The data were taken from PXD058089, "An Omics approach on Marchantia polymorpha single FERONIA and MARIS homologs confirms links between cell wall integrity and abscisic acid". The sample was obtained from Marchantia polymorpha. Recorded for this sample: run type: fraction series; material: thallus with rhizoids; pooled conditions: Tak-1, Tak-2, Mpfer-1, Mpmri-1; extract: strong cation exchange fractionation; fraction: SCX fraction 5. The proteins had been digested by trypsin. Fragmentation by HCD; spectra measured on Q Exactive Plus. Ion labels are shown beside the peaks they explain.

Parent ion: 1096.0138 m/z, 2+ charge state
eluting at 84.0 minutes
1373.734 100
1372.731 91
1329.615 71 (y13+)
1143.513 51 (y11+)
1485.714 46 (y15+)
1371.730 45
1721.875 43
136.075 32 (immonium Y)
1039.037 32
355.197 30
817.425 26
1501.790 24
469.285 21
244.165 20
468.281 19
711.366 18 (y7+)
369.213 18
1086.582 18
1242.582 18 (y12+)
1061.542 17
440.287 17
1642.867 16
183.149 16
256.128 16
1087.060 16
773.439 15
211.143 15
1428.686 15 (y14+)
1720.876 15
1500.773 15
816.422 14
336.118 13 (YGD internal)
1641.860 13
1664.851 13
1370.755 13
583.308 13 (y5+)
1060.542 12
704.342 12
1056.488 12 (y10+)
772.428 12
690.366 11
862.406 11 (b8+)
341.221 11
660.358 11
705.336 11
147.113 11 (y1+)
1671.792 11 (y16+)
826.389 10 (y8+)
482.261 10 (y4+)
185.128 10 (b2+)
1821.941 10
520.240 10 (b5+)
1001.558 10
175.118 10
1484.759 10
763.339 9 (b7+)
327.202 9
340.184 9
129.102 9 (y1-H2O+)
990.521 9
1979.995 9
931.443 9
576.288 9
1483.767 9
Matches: {"IAYGDWGVSVSTEDGATYTAK": 0.99}
Elemental formula: C97H143N23O35
Neutral mass: 2190.013 Da
Order not fixed by the main ion series: I1-A2, Y3-D5, T12-E13, G15-A16, Y18-A20